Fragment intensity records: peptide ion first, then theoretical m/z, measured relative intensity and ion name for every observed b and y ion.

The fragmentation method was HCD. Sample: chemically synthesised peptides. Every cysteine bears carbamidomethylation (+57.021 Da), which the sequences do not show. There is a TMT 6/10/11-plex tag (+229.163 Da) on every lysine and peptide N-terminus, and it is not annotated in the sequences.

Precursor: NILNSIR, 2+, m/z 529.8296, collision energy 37
175.12 100 y1
288.20 11 y2
344.21 42 b1
375.24 8 y3
457.30 65 b2
489.28 11 y4
570.38 56 b3
602.36 23 y5
684.42 59 b4
715.45 26 y6
771.46 75 b5

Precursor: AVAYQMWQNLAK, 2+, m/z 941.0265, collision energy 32
301.21 41 b1
376.28 100 y1
400.28 55 b2
447.31 36 y2
471.31 53 b3
560.40 17 y3
634.38 32 b4
674.44 37 y4
762.43 41 b5
802.50 25 y5
893.48 47 b6
988.58 37 y6
1079.55 20 b7
1119.62 29 y7
1207.61 20 b8
1247.68 22 y8
1321.66 14 b9
1410.74 21 y9
1434.74 17 b10
1481.78 27 y10
1505.78 16 b11
1580.85 9 y11

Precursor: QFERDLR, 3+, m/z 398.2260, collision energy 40
120.08 56 imm F
175.12 94 y1
280.17 6 y4 2+
288.20 100 y2
358.23 48 b1
395.72 10 b4 2+
403.23 11 y3
418.22 2 y6 2+
453.24 22 b5 2+
505.30 14 b2
634.34 8 b3

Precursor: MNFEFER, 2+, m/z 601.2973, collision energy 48
175.12 100 y1
304.16 8 y2
361.21 37 b1
451.23 20 y3
475.25 74 b2
580.27 3 y4
622.32 29 b3
727.34 4 y5
751.36 26 b4
841.38 3 y6
898.43 1 b5

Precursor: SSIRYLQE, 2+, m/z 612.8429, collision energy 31
148.06 7 y1
276.12 23 y2
317.20 15 b1
337.21 36 b4 2+
389.20 3 y3
404.23 10 b2
411.23 3 y6 2+
418.75 16 b5 2+
475.29 23 b6 2+
517.32 16 b3
539.32 100 b7 2+
552.27 3 y4
673.42 4 b4
708.37 6 y5
821.45 7 y6
908.48 9 y7
949.57 4 b6

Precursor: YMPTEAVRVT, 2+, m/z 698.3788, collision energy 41
120.07 3 y1
219.13 5 y2
375.24 8 y3
393.23 100 b1
474.30 3 y4
524.27 70 b2
545.34 26 y5
589.32 29 b8 2+
638.85 3 b9 2+
674.38 5 y6
722.37 19 b4
775.43 4 y7
851.42 43 b5
872.48 39 y8
922.45 34 b6
1003.52 17 y9
1021.52 10 b7
1177.62 5 b8

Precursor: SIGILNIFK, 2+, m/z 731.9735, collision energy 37
317.20 90 b1
376.28 77 y1
430.29 55 b2
487.31 86 b3
523.34 97 y2
600.39 100 b4
636.43 40 y3
713.48 67 b5
750.47 74 y4
827.52 100 b6
863.56 77 y5
940.60 58 b7
976.64 14 y6
1033.66 70 y7
1087.67 22 b8
1146.74 29 y8

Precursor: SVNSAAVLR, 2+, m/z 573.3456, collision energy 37
175.12 72 y1
288.20 7 y2
317.20 22 b1
387.27 4 y3
416.27 11 b2
458.31 4 y4
529.35 7 y5
530.31 13 b3
616.38 10 y6
617.35 27 b4
688.38 46 b5
730.42 18 y7
759.42 100 b6
829.49 17 y8
858.49 43 b7
971.57 14 b8

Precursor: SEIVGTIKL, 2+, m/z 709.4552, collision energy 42
317.20 25 b1
446.24 100 b2
489.36 37 y2
559.33 58 b3
602.44 13 y3
643.91 7 b8 2+
658.40 32 b4
703.49 8 y4
715.42 21 b5
760.51 29 y5
816.47 25 b6
859.58 18 y6
929.55 9 b7
972.67 5 y7
1101.71 4 y8

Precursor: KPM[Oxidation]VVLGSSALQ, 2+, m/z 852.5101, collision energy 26
147.08 10 y1
260.16 12 y2
331.20 2 y3
418.23 2 y4
562.28 3 y6
571.87 15 b6 2+
587.43 21 b1
600.38 7 b7 2+
643.90 14 b8 2+
675.37 5 y7
687.41 32 b9 2+
722.93 92 b10 2+
774.44 1 y8
779.48 100 b11 2+
831.52 1 b3
930.58 4 b4
1029.65 9 b5
1117.59 5 y11
1142.74 9 b6
1199.76 3 b7
1286.79 4 b8
1373.82 3 b9
1444.86 7 b10
1557.94 4 b11